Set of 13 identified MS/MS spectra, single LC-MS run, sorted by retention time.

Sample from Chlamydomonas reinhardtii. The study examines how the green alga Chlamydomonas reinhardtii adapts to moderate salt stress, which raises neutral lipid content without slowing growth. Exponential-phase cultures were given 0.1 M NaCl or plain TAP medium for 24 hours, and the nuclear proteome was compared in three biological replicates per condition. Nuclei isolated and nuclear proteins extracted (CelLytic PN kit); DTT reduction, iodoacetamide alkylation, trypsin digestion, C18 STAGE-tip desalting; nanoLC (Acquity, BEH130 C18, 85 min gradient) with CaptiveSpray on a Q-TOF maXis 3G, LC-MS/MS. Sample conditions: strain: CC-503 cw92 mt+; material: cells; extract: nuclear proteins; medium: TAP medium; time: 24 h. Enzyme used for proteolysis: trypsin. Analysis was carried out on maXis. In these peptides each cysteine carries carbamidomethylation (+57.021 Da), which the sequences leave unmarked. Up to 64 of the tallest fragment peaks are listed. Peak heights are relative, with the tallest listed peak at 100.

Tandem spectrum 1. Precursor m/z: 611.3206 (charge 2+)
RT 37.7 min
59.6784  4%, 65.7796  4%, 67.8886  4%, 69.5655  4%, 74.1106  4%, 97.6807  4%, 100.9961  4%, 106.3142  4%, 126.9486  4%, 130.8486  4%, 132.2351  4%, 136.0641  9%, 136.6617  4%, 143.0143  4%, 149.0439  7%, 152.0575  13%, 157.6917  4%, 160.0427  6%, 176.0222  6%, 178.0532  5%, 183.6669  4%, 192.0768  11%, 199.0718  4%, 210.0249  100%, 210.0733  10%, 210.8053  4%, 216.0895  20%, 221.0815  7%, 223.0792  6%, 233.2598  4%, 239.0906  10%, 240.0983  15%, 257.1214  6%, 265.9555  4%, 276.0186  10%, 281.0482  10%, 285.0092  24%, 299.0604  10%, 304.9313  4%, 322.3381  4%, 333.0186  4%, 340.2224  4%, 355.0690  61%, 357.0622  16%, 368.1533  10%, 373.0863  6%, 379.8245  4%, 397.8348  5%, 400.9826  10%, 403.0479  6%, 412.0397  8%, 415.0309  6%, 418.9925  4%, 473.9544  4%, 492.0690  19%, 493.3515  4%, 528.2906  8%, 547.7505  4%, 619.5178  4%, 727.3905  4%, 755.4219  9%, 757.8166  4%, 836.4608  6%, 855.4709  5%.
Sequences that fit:
#1 (-17.03)-QQQVQVQQPR | 0.90
Monoisotopic mass: 1220.6262 Da; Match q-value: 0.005; Observed mass: 1220.627 Da
Peaks accounted for: b_2 at 240.0983 | b_3 at 368.1533 | y_6 at 755.4219 | y_4 at 528.2906

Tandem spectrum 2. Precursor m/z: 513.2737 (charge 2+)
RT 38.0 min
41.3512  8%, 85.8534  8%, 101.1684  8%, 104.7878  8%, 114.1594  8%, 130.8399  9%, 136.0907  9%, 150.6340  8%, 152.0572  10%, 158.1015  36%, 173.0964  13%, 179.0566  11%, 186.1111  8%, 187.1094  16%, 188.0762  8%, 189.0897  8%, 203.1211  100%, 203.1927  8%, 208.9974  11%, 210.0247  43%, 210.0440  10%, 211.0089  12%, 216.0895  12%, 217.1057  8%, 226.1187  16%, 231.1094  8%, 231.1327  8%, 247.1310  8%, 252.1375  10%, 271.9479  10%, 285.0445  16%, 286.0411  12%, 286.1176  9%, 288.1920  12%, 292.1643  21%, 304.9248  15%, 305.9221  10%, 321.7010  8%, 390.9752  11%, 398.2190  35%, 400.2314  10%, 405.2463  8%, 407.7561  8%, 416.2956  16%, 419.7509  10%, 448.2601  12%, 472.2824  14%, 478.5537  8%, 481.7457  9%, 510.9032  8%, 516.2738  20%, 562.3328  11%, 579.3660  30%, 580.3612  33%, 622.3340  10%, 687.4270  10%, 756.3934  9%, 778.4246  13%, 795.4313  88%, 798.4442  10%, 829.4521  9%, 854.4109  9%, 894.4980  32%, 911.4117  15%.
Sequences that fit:
#1 MVSEYKIR | 0.95
Monoisotopic mass: 1024.5376 Da; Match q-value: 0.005; Observed mass: 1024.533 Da
Peaks accounted for: a_2 at 203.1211 | y_6 at 795.4313 | y_6 2+ at 398.2190 | y_7 at 894.4980 | y_3 at 416.2956 | y_4-NH3 at 562.3328 | internal-YKI at 405.2463

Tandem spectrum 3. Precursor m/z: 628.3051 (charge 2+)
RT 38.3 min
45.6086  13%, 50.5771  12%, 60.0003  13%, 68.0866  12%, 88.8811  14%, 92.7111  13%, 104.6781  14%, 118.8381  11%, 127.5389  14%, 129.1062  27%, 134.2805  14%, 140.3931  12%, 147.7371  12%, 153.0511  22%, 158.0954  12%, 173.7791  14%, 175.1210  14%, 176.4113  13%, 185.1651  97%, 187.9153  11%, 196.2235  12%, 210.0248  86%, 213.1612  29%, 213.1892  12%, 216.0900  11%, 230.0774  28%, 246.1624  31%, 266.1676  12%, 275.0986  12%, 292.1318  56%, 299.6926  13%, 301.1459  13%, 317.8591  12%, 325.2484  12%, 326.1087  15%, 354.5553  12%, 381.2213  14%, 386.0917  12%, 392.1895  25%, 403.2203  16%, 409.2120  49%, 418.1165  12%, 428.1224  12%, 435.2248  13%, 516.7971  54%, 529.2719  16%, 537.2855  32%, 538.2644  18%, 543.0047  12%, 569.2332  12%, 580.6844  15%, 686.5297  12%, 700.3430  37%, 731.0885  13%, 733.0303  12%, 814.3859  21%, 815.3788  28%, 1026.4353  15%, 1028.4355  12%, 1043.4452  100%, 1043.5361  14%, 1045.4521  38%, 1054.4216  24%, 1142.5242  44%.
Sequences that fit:
#1 IVNDNYQYAR | 0.99
Monoisotopic mass: 1254.5993 Da; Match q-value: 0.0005; Observed mass: 1254.596 Da
Peaks accounted for: y_8 at 1043.4452 | a_2 at 185.1651 | y_3 at 409.2120 | y_9 at 1142.5242 | y_5 at 700.3430 | y_4 at 537.2855 | b_2 at 213.1612 | y_3-NH3 at 392.1895 | y_6 at 814.3859 | b_5-H2O at 538.2644 | y_8-NH3 at 1026.4353 | y_1 at 175.1210 | y_1-NH3 at 158.0954 | internal-NYQY at 569.2332

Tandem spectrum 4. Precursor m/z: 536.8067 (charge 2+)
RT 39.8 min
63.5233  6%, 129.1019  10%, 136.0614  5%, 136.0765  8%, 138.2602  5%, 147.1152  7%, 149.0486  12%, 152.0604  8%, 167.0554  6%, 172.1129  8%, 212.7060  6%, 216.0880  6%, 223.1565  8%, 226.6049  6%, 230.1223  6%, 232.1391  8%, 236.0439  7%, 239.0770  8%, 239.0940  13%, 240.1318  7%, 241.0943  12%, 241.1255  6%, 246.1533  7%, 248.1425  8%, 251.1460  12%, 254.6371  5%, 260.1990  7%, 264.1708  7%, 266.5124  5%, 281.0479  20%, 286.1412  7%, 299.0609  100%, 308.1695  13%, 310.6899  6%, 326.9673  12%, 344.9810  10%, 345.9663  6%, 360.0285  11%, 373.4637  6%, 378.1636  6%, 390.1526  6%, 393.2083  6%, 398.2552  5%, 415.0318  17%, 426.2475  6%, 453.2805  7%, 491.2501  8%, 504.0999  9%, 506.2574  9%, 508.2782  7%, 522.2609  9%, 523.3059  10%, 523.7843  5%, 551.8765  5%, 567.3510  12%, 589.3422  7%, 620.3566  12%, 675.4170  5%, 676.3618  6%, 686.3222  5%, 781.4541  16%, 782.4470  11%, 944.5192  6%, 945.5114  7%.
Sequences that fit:
#1 KYVDGIHLK | 0.90
Monoisotopic mass: 1071.6077 Da; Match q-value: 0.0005; Observed mass: 1071.599 Da
Peaks accounted for: y_7 at 781.4541 | y_5 at 567.3510 | y_1-H2O at 129.1019 | b_4 at 506.2574 | imm Y at 136.0765 | a_2 at 264.1708 | y_1 at 147.1152 | y_2 at 260.1990 | b_6 at 676.3618 | y_8 at 944.5192

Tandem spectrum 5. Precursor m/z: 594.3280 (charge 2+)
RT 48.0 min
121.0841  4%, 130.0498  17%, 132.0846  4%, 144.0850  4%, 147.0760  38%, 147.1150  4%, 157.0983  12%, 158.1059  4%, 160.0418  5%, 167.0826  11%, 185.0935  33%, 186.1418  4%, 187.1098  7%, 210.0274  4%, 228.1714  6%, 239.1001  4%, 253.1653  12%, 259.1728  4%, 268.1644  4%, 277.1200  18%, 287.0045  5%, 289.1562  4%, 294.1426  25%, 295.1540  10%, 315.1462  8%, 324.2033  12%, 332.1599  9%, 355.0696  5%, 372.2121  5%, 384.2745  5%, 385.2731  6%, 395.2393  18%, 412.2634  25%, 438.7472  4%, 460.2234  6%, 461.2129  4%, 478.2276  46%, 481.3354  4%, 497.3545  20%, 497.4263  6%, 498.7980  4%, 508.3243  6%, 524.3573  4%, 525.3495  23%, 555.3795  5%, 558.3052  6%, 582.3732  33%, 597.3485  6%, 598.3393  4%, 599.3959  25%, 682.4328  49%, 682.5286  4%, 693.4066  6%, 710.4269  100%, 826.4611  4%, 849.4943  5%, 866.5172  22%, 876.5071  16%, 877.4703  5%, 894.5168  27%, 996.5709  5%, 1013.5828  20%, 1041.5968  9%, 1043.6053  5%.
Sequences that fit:
#1 LRAAIGQPSFQ | 0.99
Monoisotopic mass: 1186.6459 Da; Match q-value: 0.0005; Observed mass: 1186.641 Da
Peaks accounted for: b_7 at 710.4269 | a_7 at 682.4328 | y_4 at 478.2276 | y_1 at 147.0760 | b_6 at 582.3732 | internal-PS at 185.0935 | b_9 at 894.5168 | b_4 at 412.2634 | y_2 at 294.1426 | b_5 at 525.3495 | a_9 at 866.5172 | a_5 at 497.3545 | a_10 at 1013.5828 | b_4-NH3 at 395.2393 | y_2-NH3 at 277.1200 | y_1-NH3 at 130.0498 | b_9-H2O at 876.5071 | b_3-NH3 at 324.2033 | b_2-NH3 at 253.1653 | internal-PS-CO at 157.0983 | internal-PS-H2O at 167.0826 | b_10 at 1041.5968 | internal-PSF at 332.1599 | y_4-H2O at 460.2234 | b_5-NH3 at 508.3243 | b_7-NH3 at 693.4066

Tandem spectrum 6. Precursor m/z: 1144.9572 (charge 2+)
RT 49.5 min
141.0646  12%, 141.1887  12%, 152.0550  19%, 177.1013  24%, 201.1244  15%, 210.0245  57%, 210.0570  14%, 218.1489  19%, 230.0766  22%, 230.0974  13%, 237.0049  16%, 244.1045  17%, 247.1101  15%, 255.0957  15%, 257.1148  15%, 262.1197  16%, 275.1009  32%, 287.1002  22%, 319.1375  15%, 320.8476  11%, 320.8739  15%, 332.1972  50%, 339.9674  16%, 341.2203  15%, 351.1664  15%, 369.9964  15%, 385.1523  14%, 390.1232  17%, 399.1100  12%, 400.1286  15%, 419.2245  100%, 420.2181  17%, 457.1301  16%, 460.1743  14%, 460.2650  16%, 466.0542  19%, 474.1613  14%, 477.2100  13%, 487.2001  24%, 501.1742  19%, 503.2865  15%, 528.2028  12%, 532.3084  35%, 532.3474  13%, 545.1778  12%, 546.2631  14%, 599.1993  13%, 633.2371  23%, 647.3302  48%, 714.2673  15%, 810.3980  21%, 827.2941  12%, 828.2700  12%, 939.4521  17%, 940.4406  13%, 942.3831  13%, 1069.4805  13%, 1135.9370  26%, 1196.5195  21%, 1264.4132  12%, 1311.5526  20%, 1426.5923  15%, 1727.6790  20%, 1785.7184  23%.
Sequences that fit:
#1 DGAGGFGGDEDDGAEEYDLSGGAK | 0.90
Monoisotopic mass: 2287.8989 Da; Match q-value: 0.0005; Observed mass: 2287.900 Da
Peaks accounted for: y_5 at 419.2245 | y_4 at 332.1972 | y_7 at 647.3302 | y_6 at 532.3084 | precursor-H2O 2+ at 1135.9370 | b_6-H2O at 487.2001 | internal-GGD at 230.0766 | y_8 at 810.3980 | y_17 at 1727.6790 | y_13 at 1311.5526 | y_2 at 218.1489 | y_9 at 939.4521 | internal-GGF at 262.1197 | internal-GGFG at 319.1375 | y_14 at 1426.5923 | y_2-NH3 at 201.1244

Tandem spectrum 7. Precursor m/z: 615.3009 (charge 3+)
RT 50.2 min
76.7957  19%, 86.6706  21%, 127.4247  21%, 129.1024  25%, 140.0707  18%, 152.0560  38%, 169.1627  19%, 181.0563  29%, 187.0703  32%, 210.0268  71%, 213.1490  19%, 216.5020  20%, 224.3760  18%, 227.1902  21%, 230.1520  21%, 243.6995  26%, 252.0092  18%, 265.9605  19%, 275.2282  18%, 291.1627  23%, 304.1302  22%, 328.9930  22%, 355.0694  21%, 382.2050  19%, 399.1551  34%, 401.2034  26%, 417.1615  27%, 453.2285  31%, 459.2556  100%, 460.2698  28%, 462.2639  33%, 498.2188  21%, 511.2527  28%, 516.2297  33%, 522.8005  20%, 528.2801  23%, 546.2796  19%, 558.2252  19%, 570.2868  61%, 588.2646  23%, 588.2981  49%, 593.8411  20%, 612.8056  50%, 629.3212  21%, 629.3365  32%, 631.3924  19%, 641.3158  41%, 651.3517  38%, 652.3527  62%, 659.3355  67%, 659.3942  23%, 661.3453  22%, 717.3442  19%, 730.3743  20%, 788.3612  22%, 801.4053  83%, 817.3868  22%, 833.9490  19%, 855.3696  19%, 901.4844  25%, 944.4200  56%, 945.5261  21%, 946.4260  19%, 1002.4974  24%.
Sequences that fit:
#1 ADETVAVEEVAAAEPASGK | 0.99
Monoisotopic mass: 1842.8847 Da; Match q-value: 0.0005; Observed mass: 1842.881 Da
Peaks accounted for: y_5 at 459.2556 | y_9 at 801.4053 | y_7 at 659.3355 | y_6-H2O at 570.2868 | b_9 at 944.4200 | y_6 at 588.2981 | b_4-H2O at 399.1551 | b_5 at 516.2297 | b_2 at 187.0703 | b_4 at 417.1615 | y_9 2+ at 401.2034 | y_1-H2O at 129.1024 | y_3 at 291.1627 | y_13 2+ at 629.3212 | b_5-H2O at 498.2188 | y_8 at 730.3743

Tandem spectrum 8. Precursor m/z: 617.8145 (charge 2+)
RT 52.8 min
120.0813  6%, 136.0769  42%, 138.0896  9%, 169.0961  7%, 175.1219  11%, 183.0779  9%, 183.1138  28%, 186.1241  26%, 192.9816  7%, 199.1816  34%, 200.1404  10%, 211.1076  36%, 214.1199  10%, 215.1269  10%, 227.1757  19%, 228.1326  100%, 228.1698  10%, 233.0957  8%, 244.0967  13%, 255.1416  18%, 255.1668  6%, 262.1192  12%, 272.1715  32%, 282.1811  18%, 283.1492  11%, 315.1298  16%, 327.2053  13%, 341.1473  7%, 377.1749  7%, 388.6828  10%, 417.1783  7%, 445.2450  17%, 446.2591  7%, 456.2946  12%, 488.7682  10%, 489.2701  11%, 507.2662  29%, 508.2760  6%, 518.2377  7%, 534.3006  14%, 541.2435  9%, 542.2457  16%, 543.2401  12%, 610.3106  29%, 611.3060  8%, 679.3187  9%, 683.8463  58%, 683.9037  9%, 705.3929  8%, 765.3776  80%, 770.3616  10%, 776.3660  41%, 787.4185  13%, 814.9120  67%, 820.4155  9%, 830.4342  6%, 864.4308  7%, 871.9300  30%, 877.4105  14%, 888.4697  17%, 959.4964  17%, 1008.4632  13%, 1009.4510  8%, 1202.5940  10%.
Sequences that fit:
#1 LLMTPGDQGFR | 0.99
Monoisotopic mass: 1233.6176 Da; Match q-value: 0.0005; Observed mass: 1233.614 Da
Peaks accounted for: y_7 at 776.3660 | a_2 at 199.1816 | y_4 at 507.2662 | b_2 at 227.1757 | y_8 at 877.4105 | y_9 at 1008.4632 | y_1 at 175.1219 | y_7 2+ at 388.6828 | y_6 at 679.3187 | imm F at 120.0813

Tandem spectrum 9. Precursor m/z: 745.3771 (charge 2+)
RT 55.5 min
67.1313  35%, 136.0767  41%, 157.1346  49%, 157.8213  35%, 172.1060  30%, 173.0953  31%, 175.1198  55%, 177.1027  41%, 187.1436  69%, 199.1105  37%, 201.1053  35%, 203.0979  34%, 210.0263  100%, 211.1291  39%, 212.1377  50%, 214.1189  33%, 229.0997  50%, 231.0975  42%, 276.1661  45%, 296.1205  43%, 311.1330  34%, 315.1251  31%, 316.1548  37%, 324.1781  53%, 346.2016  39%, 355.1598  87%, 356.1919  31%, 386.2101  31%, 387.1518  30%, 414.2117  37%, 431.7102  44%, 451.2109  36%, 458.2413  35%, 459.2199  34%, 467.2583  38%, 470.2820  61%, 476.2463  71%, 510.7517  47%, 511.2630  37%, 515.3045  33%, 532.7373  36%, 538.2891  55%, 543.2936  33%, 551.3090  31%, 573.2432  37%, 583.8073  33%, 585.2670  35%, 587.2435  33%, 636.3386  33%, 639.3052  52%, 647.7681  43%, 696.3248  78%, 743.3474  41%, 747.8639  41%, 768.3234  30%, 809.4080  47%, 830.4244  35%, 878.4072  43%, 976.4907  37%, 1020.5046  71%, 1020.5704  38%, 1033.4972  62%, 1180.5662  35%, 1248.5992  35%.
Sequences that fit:
#1 GALPMPNIGYGSNAK | 0.90
Monoisotopic mass: 1488.7395 Da; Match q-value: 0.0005; Observed mass: 1488.740 Da
Peaks accounted for: y_7 at 696.3248 | y_5 at 476.2463 | y_10 at 1020.5046 | y_6 at 639.3052 | y_8 at 809.4080 | y_10 2+ at 510.7517 | imm Y at 136.0767 | y_12 at 1248.5992 | y_5-NH3 at 459.2199

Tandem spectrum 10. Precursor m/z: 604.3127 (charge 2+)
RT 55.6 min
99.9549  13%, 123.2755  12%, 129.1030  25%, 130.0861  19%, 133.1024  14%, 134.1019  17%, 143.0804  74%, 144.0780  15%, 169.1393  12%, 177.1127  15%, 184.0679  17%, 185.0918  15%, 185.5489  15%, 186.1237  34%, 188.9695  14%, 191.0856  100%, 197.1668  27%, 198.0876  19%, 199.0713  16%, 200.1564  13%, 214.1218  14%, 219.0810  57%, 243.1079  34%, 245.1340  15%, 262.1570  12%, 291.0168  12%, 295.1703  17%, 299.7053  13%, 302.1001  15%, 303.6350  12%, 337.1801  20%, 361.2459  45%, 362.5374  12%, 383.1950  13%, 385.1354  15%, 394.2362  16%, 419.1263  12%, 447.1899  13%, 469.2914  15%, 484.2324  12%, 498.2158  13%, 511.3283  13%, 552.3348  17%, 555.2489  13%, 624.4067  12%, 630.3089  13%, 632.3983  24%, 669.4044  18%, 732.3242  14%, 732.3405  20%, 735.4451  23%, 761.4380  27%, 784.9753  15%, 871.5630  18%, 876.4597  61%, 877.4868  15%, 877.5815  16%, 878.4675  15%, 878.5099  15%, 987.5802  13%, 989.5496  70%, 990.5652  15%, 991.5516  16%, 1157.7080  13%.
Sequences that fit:
#1 SMLDEGTLTLK | 0.99
Monoisotopic mass: 1206.6166 Da; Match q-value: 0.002; Observed mass: 1206.611 Da
Peaks accounted for: a_2 at 191.0856 | y_9 at 989.5496 | y_8 at 876.4597 | b_2 at 219.0810 | y_3 at 361.2459 | y_7 at 761.4380 | y_1-H2O at 129.1030 | y_6 at 632.3983 | y_1-NH3 at 130.0861 | internal-DEG at 302.1001 | b_4 at 447.1899

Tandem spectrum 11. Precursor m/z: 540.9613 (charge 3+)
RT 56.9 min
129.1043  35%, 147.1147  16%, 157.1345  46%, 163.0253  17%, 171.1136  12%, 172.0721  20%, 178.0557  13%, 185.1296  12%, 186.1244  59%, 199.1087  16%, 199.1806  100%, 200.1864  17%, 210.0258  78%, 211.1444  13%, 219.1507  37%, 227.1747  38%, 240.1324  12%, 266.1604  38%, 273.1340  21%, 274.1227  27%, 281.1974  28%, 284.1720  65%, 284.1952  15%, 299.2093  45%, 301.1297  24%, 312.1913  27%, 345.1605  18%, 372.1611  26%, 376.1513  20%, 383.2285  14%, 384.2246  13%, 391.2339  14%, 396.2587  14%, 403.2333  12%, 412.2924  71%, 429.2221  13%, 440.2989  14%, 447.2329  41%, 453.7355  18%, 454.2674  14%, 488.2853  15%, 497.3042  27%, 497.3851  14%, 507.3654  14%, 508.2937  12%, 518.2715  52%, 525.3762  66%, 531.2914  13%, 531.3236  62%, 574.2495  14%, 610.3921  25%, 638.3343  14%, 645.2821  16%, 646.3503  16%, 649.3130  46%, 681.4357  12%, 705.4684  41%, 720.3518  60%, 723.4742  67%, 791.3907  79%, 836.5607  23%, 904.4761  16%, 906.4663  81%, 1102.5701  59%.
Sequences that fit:
#1 AIFVGNLPYDVREK | 0.90
Monoisotopic mass: 1619.8671 Da; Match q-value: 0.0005; Observed mass: 1619.862 Da
Peaks accounted for: y_7 at 906.4663 | y_4 at 531.3236 | a_2 at 157.1345 | y_7 2+ at 453.7355 | y_1 at 147.1147 | y_5 at 646.3503 | b_5 at 488.2853 | b_2 at 185.1296

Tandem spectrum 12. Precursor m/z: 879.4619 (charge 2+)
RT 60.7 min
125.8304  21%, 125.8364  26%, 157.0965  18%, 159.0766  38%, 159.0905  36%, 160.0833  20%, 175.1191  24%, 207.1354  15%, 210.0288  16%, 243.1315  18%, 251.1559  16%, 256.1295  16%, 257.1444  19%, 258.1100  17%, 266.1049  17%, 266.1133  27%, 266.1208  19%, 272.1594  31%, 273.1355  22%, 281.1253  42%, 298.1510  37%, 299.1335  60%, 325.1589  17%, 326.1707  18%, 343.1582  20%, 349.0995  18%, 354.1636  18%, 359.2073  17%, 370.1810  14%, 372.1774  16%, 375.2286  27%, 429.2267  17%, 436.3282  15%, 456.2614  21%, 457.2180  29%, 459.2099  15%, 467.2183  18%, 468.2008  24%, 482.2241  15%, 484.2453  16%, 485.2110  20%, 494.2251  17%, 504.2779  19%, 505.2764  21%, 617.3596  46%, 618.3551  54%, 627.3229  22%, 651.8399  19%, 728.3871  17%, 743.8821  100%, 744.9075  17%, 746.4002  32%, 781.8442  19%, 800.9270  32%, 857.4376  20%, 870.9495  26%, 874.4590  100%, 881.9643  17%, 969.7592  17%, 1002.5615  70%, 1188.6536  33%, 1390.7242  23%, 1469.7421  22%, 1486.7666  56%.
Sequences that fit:
#1 SALPSNWKQELESLR | 0.99
Monoisotopic mass: 1756.9108 Da; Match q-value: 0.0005; Observed mass: 1756.909 Da
Peaks accounted for: y_7 at 874.4590 | y_12 2+ at 743.8821 | y_8 at 1002.5615 | internal-PSN at 299.1335 | y_12 at 1486.7666 | y_5 at 617.3596 | internal-PSN-H2O at 281.1253 | b_2 at 159.0766 | imm W at 159.0905 | y_9 at 1188.6536 | y_6 at 746.4002 | b_3 at 272.1594 | y_3 at 375.2286 | precursor-NH3 2+ at 870.9495 | y_1 at 175.1191 | y_12-NH3 at 1469.7421 | internal-PSNW at 485.2110 | y_7-NH3 at 857.4376 | y_10 2+ at 651.8399 | y_4 at 504.2779 | internal-ELE-H2O at 354.1636 | internal-EL at 243.1315 | internal-QE at 258.1100 | y_6-H2O at 728.3871 | y_7-NH3 2+ at 429.2267 | internal-ELE at 372.1774 | internal-ELES at 459.2099

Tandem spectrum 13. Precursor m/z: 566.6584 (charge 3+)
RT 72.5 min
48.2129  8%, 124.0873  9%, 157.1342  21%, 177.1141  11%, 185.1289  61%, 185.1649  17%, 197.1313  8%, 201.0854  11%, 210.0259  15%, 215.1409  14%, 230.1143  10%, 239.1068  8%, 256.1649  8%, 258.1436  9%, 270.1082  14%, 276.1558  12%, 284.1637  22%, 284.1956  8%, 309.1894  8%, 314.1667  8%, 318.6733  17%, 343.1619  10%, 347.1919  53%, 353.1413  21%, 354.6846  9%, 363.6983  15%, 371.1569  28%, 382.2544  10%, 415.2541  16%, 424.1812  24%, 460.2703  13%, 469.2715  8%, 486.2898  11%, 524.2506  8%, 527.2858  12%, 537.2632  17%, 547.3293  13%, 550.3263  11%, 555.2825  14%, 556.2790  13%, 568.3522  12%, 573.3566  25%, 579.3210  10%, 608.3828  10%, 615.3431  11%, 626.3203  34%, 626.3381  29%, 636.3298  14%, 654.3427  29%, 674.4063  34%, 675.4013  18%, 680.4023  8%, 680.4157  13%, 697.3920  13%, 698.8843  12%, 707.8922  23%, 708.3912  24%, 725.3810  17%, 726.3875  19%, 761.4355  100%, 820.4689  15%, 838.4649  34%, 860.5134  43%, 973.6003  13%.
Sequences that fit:
#1 LAVPDGTALVSTLLAEK | 0.99
Monoisotopic mass: 1696.9611 Da; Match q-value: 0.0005; Observed mass: 1696.953 Da
Peaks accounted for: y_7 at 761.4355 | b_2 at 185.1289 | y_3 at 347.1919 | y_8 at 860.5134 | b_9 at 838.4649 | y_6 at 674.4063 | b_7 at 654.3427 | internal-PDGT at 371.1569 | y_5 at 573.3566 | y_14 2+ isotope at 708.3912 | y_14 2+ at 707.8922 | a_2 at 157.1342 | b_8 at 725.3810 | internal-STLL at 415.2541 | b_9-H2O at 820.4689 | internal-PDG at 270.1082 | b_7-H2O at 636.3298 | y_9 at 973.6003 | y_4 at 460.2703 | y_2 at 276.1558 | y_14-H2O 2+ at 698.8843 | internal-AE at 201.0854 | internal-GTA at 230.1143 | y_2-H2O at 258.1436 | b_3 at 284.1956